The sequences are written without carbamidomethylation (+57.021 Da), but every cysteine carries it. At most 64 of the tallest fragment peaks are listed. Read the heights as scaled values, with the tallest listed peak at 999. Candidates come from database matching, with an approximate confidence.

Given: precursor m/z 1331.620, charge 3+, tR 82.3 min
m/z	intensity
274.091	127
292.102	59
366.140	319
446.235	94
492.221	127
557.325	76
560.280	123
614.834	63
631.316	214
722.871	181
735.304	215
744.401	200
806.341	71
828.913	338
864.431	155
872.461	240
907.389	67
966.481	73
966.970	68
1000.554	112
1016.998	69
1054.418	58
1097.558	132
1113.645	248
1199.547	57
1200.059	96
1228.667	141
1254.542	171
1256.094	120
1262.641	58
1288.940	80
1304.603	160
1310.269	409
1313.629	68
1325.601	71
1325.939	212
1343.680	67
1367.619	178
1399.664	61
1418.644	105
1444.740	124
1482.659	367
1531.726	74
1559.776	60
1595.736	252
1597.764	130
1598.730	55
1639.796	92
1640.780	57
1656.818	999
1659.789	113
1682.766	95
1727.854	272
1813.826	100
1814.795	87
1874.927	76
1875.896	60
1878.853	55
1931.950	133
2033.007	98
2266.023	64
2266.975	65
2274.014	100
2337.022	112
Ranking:
#1 YRGDQDATM(ox)SILDISMM(ox)TGFAPDTDDLKQLANGVDR (prob. 0.65)
#2 YRGDQDATM(ox)SILDISM(ox)MTGFAPDTDDLKQLANGVDR (prob. 0.35)
Positional isomers that this scan does not fully resolve.
Protein: Complement C3 (C3, P01024)
Fragment annotation, taking the likeliest candidate:
  1656.818 y15
  1482.659 b13
  828.913 y15²⁺
  1727.854 y16
  1595.736 b14
  1113.645 y10
  872.461 y8
  735.304 b6
  631.316 y6
  1325.939 prec-NH3³⁺
  744.401 y7
  722.871 y13²⁺
  1367.619 b12
  1254.542 b11
  1304.603 y24-H2O²⁺
  864.431 y16²⁺
  1228.667 y11
  1931.950 y18
  492.221 b4
  1444.740 y13
  560.280 y5
  1256.094 y23²⁺
  2337.022 b21
  1000.554 y9
  1813.826 b16
  2033.007 y19
  1200.059 y22²⁺ isotope
  1682.766 b15
  446.235 y4
  1639.796 y15-NH3
  557.325 y10²⁺
  1874.927 y17
  966.481 y18²⁺
  806.341 b7
  1016.998 y19²⁺
  1313.629 y24²⁺
  907.389 b8
  1343.680 y12
  614.834 y11²⁺
  1559.776 y14
  1054.418 b9
  1199.547 y22²⁺

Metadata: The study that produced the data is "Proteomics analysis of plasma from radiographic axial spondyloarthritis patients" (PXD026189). Sample source (organism): Homo sapiens. The proteins underwent trypsin digestion. Measured on Q Exactive HF.